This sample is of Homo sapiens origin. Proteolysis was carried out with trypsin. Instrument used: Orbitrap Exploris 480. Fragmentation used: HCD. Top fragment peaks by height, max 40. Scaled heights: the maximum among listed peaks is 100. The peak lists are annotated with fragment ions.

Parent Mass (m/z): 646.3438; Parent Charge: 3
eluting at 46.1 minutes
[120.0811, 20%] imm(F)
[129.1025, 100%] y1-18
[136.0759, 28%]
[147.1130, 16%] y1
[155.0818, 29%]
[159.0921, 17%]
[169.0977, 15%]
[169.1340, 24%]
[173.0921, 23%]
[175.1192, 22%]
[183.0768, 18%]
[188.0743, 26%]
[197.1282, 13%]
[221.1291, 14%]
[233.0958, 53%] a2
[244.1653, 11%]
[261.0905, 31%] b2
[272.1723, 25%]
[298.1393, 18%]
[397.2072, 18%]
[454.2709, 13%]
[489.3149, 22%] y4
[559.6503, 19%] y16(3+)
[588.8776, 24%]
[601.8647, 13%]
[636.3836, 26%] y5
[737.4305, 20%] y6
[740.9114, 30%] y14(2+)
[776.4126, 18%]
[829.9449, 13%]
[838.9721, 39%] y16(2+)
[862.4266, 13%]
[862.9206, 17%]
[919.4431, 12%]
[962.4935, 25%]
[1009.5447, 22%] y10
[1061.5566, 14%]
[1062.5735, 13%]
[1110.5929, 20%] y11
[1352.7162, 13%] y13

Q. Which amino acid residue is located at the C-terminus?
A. Lysine, symbol K.

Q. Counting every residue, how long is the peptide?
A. The peptide has 18 residues.

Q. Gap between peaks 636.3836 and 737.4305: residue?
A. With a residue mass of 101.0477, threonine (T) matches the gap of 101.0469.

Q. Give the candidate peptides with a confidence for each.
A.
#1 MEPVKELTGGGTTFSVRK (99%)